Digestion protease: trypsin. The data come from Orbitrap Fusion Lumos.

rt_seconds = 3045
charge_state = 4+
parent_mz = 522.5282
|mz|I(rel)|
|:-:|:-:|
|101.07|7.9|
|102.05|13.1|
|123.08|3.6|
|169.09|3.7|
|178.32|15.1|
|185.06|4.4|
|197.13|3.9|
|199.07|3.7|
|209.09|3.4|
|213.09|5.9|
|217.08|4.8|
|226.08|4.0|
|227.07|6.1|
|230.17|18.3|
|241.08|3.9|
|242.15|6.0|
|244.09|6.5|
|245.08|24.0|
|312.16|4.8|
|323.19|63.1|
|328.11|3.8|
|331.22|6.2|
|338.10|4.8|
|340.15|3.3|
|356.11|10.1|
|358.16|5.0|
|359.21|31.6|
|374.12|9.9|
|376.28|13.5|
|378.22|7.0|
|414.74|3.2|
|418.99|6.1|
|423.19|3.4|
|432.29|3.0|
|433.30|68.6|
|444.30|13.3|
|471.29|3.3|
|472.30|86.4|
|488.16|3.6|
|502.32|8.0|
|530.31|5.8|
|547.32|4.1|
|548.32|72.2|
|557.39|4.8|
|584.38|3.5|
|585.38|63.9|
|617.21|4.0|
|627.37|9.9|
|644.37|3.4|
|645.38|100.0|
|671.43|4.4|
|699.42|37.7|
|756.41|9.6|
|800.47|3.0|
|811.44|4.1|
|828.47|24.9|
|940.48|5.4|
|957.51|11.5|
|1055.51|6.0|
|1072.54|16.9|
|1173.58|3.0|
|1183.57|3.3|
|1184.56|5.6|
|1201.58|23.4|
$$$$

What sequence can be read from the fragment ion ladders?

The neutral mass is 2086.084 Da for the 4+ precursor at m/z 522.5282.

Reading the y ions from the C-terminus, with water plus a proton (19.018) as the start:
y1 376.28: +357.26 = K(+229.16)
y2 433.30: +57.02 = G
y3 548.32: +115.02 = perhaps D
y4 645.38: +97.06 = P
Subtracting the last y ion from MH+: 1441.71 = a gap of unknown composition

b ladder, read from the N-terminal end, beginning with a proton (1.007):
b1 359.21: +358.20 = E with the terminal +229.16
b2 472.30: +113.09 = L/I
b3 585.38: +113.08 = L/I
b4 699.42: +114.04 = N
b5 828.47: +129.05 = E
b6 957.51: +129.04 = E
b7 1072.54: +115.03 = D
b8 1201.58: +129.04 = E

The complement of y 645.38 lies 241.14 from b 1201.58: a gap consistent with L/I + Q

These steps get as far as (+229.16)-ELLNEEDE{241.14}P{115.02}GK(+229.16), leaving the gaps open. Each L may be isoleucine.

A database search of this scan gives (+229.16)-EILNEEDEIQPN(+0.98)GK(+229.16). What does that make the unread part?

IQ accounts for the 241.14 gap (calc. 241.143).
N(+0.98) accounts for the 115.02 gap (calc. 115.027).
The whole peptide comes to 2086.084 Da, against 2086.084 measured.

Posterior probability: 99%
Fragment assignments: 376.28 y1; 433.30 y2; 548.32 y3; 645.38 y4; 323.19 y4^2+; 359.21 b1; 472.30 b2; 585.38 b3; 699.42 b4; 828.47 b5; 957.51 b6; 1072.54 b7; 1201.58 b8; 530.31 y3-18; 627.37 y4-18; 756.41 y5-17; 811.44 b5-17; 940.48 b6-17; 1055.51 b7-17; 1183.57 b8-18; 1184.56 b8-17; 331.22 a1; 444.30 a2; 557.39 a3; 671.43 a4; 800.47 a5; 1173.58 a8; 213.09 int. PN(+0.98); 217.08 int. ED-28; 226.08 int. NE-18; 227.07 int. ED-18; 242.15 int. IQ; 244.09 int. NE; 245.08 int. ED; 340.15 int. DEI-18; 356.11 int. EED-18; 358.16 int. DEI; 374.12 int. EED; 488.16 int. NEED; 101.07 immonium Q; 102.05 immonium E; 230.17 whole tag